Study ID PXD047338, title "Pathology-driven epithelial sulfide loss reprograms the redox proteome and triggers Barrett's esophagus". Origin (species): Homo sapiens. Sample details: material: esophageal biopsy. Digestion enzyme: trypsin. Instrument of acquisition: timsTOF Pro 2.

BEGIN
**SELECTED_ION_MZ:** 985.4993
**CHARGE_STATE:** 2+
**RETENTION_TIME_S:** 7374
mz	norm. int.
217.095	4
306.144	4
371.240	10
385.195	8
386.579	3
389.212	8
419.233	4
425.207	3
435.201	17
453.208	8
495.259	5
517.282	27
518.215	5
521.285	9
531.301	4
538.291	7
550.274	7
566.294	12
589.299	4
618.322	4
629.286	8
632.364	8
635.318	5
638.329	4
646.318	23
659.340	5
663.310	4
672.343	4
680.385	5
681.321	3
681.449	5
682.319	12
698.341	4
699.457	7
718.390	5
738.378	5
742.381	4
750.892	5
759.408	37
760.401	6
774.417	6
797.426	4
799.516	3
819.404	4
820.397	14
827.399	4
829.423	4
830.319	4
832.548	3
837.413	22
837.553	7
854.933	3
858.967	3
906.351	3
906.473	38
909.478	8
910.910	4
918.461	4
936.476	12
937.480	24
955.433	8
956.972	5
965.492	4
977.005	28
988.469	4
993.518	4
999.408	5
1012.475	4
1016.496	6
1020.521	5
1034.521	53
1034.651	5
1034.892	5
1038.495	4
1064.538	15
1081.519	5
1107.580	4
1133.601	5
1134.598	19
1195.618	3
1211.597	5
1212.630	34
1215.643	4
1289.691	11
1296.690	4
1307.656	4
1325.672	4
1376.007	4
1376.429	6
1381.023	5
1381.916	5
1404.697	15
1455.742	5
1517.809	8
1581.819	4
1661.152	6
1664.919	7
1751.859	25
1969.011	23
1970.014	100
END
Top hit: FASFIDK(fo)VQFLEQQNK [fairly high, 90%]
Calculated monoisotopic mass: 1968.9945 Da | Bond coverage: 11 of 15 | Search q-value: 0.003 | Protein match: Keratin, type II cytoskeletal 4 (KRT4, P19013) | Location: 148-163 | Taxon: Homo sapiens | Observed mass: 1968.984 Da
Fragment annotation: 306.14 = b3; 389.21 = y3; 435.20 = b4-H2O; 453.21 = b4; 517.28 = y4; 566.29 = b5; 629.29 = y5-NH3; 646.32 = y5; 663.31 = b6-H2O; 681.32 = b6; 742.38 = y6-NH3; 750.89 = y12-NH3^2; 759.41 = y6; 819.40 = b7-H2O; 820.40 = b7-NH3; 837.41 = b7; 906.47 = y7; 918.46 = b8-H2O; 936.48 = b8; 977.01 = precursor-NH3^2; 1016.50 = y8-H2O; 1034.52 = y8; 1064.54 = b9; 1133.60 = y9; 1211.60 = b10; 1289.69 = y10; 1307.66 = b11-NH3; 1404.70 = y11; 1517.81 = y12; 1581.82 = b13